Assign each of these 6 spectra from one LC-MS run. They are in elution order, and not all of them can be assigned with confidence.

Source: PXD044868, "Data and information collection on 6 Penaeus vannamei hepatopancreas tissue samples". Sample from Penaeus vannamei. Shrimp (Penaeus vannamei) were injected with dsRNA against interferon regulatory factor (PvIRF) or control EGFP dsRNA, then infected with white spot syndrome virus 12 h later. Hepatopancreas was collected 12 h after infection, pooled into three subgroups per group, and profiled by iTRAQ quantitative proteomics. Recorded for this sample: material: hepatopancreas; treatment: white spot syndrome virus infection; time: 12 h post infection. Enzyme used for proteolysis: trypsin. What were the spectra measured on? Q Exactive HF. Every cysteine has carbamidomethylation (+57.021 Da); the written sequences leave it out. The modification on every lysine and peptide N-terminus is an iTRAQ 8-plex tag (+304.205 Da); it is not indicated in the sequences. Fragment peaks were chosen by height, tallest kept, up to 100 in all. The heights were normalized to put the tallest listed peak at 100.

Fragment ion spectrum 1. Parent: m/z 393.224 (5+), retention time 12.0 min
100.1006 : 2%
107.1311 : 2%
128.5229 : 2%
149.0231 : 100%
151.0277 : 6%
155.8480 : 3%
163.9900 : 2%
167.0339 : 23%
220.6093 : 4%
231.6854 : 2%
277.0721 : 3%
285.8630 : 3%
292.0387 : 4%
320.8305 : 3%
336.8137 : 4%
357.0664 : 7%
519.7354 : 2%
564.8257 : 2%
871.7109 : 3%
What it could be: no confident match
Neutral mass: 1961.084 Da

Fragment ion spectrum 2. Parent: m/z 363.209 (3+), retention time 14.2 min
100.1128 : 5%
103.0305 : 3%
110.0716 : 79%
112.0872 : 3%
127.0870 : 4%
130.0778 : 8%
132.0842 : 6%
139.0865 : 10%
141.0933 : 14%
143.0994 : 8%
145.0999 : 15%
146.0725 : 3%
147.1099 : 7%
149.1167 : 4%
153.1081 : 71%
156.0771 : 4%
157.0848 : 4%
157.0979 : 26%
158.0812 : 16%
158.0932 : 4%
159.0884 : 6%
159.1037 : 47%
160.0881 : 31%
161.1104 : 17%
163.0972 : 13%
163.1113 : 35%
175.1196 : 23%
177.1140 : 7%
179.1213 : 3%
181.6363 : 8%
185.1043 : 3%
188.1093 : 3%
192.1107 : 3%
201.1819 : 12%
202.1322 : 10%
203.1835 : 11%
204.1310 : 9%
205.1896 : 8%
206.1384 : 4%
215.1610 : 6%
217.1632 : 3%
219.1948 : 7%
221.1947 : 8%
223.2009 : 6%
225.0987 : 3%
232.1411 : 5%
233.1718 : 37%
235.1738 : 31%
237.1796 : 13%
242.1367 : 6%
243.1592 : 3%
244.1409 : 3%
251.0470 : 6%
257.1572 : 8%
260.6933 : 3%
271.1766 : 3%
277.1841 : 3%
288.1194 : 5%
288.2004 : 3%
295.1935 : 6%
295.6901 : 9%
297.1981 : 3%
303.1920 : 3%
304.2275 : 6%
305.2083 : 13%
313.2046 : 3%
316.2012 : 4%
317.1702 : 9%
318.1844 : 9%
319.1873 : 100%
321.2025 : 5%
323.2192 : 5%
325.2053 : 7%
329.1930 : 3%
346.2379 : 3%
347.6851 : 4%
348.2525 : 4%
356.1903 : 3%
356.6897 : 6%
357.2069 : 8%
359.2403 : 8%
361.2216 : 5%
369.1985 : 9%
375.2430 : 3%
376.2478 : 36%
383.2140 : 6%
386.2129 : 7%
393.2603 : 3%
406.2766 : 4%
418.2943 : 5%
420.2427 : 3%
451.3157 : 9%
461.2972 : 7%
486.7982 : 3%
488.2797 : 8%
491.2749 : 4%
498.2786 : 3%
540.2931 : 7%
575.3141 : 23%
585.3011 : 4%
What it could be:
#1 AHSEALR (confidence 80%)
Neutral mass: 1086.605 Da
Peaks accounted for: imm(H) at 110.0716, imm(R-NH3) at 112.0872, y1-NH3 at 158.0932, y1 at 175.1196, b2^2+ at 257.1572, y2-NH3 at 271.1766, internal-SEA at 288.1194, y2 at 288.2004, y6-H2O^2+ at 347.6851, a1 at 348.2525, b4-H2O^2+ at 356.1903, y6^2+ at 356.6897, p-H2O^3+ at 357.2069, y3 at 359.2403, b1 at 376.2478, y4 at 488.2797, y5 at 575.3141

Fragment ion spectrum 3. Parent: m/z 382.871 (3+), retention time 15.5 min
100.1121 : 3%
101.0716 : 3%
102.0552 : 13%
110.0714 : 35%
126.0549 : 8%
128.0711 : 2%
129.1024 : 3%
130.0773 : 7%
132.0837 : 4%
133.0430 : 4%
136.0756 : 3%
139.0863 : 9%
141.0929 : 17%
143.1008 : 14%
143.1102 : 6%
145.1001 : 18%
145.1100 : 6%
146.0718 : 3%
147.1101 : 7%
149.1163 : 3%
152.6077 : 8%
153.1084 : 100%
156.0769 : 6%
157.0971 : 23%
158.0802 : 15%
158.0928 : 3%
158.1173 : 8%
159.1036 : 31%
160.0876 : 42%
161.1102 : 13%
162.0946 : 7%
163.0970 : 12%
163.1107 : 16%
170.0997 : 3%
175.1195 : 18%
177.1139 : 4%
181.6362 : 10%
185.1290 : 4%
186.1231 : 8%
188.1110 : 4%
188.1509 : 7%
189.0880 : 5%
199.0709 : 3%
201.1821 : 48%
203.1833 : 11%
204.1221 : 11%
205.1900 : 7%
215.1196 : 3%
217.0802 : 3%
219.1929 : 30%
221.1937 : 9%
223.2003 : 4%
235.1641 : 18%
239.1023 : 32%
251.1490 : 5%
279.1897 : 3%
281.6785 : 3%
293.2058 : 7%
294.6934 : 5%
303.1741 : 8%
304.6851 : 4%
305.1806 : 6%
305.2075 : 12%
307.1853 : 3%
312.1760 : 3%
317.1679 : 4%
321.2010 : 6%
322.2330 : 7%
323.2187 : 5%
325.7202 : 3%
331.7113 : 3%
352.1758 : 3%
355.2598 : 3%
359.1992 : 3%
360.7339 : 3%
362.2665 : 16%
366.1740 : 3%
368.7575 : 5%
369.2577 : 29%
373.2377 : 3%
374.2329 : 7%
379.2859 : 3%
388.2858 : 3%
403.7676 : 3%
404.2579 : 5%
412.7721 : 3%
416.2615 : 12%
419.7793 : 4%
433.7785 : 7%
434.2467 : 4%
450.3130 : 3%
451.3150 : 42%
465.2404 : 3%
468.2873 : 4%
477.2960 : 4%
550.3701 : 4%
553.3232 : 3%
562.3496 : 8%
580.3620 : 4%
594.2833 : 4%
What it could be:
#1 CEHLAGR (confidence 35%)
Neutral mass: 1145.591 Da
Peaks accounted for: imm(E) at 102.0552, imm(H) at 110.0714, imm(C(cam)) at 133.0430, y1-NH3 at 158.0928, y1 at 175.1195, y3 at 303.1741, b3^2+ at 366.1740, y4 at 416.2615, b1 at 465.2404, y5 at 553.3232, b2 at 594.2833

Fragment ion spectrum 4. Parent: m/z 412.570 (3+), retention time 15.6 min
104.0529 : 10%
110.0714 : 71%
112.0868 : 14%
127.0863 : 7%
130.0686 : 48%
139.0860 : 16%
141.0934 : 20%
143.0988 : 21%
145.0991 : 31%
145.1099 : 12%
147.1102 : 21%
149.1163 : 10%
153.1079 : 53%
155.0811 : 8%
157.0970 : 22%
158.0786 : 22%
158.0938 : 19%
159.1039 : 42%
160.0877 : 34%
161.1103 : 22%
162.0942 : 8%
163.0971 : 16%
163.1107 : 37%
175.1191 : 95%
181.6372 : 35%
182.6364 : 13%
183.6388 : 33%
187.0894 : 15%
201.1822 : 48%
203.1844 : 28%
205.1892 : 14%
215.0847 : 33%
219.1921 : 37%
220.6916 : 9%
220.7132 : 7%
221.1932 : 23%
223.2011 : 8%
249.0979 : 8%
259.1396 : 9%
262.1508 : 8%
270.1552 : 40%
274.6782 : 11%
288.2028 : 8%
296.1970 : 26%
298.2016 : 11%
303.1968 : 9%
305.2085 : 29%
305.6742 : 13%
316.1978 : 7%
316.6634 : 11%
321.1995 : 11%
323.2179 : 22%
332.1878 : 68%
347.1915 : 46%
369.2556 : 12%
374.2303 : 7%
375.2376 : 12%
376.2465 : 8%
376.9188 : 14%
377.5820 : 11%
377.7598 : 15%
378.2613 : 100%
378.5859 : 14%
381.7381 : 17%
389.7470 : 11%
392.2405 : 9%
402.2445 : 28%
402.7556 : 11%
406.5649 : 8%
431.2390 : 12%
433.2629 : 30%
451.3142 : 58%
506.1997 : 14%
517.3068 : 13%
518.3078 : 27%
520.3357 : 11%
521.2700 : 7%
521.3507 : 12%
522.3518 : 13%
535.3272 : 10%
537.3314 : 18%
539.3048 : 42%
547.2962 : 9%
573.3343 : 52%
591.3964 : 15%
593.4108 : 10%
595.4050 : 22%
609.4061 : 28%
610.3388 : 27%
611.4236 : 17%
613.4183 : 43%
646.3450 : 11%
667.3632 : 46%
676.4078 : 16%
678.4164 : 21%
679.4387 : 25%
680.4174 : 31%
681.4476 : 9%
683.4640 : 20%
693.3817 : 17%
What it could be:
#1 SRDPTLSR (confidence 75%)
Neutral mass: 1234.688 Da
Peaks accounted for: imm(R-NH3) at 112.0868, y1-NH3 at 158.0938, y1 at 175.1191, y2 at 262.1508, b2^2+ at 274.6782, b3^2+ at 332.1878, y3 at 375.2376, b1 at 392.2405, p-H2O^3+ at 406.5649, b5^2+ at 431.2390, y5 at 573.3343, b3-NH3 at 646.3450

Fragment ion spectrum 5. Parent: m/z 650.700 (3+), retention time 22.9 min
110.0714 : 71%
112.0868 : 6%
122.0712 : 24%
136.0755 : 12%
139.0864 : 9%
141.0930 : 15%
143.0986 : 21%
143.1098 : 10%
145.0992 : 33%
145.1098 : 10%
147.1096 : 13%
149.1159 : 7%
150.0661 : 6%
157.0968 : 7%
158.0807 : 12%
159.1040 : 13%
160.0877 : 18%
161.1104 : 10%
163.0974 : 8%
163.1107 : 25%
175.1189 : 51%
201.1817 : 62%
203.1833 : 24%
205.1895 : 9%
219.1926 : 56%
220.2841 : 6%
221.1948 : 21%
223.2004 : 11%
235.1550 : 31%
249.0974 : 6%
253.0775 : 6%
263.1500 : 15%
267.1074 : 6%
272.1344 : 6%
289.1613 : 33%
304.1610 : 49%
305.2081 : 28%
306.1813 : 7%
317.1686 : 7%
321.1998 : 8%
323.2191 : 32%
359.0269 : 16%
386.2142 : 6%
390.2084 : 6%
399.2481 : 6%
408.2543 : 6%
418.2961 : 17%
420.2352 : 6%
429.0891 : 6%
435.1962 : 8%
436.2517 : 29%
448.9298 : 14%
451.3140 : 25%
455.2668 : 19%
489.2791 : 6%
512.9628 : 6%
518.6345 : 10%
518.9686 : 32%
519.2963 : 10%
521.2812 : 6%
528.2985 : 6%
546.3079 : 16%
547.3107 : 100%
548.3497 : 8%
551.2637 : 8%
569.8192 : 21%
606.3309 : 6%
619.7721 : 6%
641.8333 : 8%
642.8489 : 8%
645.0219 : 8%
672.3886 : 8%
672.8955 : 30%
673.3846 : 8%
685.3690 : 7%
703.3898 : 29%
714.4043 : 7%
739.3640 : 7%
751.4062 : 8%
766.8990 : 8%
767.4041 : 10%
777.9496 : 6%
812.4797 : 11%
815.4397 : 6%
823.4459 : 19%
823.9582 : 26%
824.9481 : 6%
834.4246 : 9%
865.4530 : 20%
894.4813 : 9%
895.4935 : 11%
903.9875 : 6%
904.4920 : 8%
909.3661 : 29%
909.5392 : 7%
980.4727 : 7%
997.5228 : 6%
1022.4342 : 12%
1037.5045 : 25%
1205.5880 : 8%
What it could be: not identified
Neutral mass: 1949.078 Da

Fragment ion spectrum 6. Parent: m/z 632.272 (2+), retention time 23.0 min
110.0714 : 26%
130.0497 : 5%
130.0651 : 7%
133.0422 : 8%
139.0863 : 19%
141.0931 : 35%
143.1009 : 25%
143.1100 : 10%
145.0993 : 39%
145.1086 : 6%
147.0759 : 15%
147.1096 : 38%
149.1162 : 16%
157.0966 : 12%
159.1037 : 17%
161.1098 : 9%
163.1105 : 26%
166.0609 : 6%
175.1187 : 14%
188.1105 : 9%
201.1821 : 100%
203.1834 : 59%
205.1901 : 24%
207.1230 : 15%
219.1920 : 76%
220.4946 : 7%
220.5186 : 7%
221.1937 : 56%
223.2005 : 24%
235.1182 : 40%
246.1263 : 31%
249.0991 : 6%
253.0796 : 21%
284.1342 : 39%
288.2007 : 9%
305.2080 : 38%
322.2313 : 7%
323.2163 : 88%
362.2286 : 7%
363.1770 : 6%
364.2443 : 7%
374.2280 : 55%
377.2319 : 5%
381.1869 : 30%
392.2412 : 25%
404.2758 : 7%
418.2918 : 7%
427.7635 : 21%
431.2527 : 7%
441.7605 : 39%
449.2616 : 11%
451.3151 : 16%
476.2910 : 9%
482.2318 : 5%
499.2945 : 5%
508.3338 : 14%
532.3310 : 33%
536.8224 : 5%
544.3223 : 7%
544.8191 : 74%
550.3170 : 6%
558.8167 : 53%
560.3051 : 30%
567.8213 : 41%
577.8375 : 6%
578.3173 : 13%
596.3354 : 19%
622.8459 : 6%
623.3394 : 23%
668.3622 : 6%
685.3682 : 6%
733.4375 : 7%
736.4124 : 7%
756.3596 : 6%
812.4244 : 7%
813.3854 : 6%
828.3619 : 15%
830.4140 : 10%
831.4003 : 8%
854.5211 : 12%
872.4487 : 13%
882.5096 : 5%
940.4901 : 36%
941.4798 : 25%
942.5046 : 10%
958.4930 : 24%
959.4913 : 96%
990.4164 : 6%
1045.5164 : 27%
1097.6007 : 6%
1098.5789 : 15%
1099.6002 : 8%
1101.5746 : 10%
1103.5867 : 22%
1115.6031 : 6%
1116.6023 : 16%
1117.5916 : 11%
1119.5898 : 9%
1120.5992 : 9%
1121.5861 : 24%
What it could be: not identified
Neutral mass: 1262.529 Da